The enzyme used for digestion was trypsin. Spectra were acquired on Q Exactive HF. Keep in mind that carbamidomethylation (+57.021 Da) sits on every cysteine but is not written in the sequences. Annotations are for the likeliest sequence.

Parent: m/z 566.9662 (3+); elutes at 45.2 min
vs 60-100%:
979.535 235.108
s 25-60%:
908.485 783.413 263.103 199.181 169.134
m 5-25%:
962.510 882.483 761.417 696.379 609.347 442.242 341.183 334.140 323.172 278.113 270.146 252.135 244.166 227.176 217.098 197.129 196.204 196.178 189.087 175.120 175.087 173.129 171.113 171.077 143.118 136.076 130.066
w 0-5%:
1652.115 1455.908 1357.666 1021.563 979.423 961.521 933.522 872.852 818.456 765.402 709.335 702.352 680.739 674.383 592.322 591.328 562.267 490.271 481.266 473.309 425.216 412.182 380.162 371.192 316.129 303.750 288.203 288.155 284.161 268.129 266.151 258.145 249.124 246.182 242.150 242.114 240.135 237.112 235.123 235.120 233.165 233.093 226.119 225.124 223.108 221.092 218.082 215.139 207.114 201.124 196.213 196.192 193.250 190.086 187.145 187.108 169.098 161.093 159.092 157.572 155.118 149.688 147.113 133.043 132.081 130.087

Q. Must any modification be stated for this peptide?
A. No modification to report.

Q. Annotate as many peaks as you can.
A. 175.120 is y_1, 288.203 is y_2, 609.347 is y_5, 696.379 is y_6, 783.413 is y_7, 882.483 is y_8, 979.535 is y_9, 490.271 is y_9++, 263.103 is b_2, 334.140 is b_3, 592.322 is y_5-NH3, 765.402 is y_7-H2O, 961.521 is y_9-H2O, 962.510 is y_9-NH3, 481.266 is y_9-H2O++, 316.129 is b_3-H2O, 702.352 is b_7-H2O, 235.108 is a_2, 143.118 is internal AV-CO, 161.093 is internal ST-CO, 169.098 is internal VS-H2O, 169.134 is internal VP-CO, 171.077 is internal ST-H2O, 171.113 is internal AV, 173.129 is internal TV-CO, 187.108 is internal VS, 189.087 is internal ST, 197.129 is internal VP, 201.124 is internal TV, 240.135 is internal AVS-H2O, 258.145 is internal AVS, 266.151 is internal PVS-H2O, 270.146 is internal VST-H2O, 284.161 is internal PVS, 288.155 is internal VST, 371.192 is internal PVSS

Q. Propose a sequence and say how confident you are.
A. DFAVSTVPVSSPSHLR
Match probability: 99%
Another precursor seems to contribute: ILFSSNGGIVK, 2+, precursor 567.83. Ions: 147.113 is y_1, 227.176 is b_2, 246.182 is y_2, 473.309 is y_5, 674.383 is y_7, 761.417 is y_8, 908.485 is y_9, 1021.563 is y_10